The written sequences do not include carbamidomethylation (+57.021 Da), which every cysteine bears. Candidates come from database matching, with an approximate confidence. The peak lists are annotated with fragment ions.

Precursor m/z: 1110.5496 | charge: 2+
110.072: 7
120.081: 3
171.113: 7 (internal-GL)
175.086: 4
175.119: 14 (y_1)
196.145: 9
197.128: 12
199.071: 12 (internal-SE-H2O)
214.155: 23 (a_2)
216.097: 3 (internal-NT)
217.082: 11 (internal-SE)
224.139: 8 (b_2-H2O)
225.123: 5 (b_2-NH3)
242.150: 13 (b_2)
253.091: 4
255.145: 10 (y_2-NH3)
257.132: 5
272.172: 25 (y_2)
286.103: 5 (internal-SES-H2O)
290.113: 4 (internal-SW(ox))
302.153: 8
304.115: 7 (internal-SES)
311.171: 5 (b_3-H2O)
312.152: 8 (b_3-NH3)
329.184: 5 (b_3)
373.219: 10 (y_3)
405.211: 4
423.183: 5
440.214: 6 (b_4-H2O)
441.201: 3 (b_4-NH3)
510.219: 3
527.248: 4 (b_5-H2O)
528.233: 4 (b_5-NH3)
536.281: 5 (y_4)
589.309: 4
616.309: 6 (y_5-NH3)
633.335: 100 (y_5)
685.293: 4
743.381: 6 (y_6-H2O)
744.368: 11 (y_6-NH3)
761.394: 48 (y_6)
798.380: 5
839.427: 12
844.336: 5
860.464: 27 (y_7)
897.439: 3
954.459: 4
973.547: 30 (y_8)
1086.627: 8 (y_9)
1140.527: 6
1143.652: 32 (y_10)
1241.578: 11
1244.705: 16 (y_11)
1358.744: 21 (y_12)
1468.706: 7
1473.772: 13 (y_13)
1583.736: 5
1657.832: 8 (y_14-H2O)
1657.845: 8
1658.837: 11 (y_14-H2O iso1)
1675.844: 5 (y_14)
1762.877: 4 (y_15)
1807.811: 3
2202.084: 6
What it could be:
1. QLSESW(ox)DNTGLLVQPYTPR	90%
Bond coverage: 17 of 18
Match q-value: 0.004
Protein match: NIF3-like protein 1 (LOC118266746, A0A9R0E5K9)
Location: 49-67
Species: Spodoptera frugiperda

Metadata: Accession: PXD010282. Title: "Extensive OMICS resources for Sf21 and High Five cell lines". Organisms in this study: Spodoptera frugiperda and Trichoplusia ni. Digest: trypsin. Fragment m/z values are singly charged equivalents where a charge could be assigned, and as recorded otherwise.